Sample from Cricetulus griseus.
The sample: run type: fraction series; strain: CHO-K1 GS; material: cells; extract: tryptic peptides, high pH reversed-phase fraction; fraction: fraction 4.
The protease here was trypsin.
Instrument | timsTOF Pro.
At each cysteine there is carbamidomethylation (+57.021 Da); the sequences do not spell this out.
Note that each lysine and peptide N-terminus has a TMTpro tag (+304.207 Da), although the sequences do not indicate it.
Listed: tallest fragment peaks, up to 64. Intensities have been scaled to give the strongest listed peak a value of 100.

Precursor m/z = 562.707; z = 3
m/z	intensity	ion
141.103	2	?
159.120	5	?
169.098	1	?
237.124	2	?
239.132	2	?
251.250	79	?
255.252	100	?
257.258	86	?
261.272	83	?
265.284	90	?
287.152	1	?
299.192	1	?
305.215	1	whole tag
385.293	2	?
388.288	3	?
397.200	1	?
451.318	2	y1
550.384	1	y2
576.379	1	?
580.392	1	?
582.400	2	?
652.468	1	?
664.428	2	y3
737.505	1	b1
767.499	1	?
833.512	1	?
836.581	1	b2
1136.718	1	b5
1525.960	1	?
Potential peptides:
* KVSVNVK (prob. 90%)
Calculated mass: 1685.1021 Da; Explained intensity: 2%; Cleavages seen: 5 of 6; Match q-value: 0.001; Protein: Caveolae associated 1 (Cavin1, G3HLX0); Protein's organism: Cricetulus griseus; Order taken from the database: S3-V4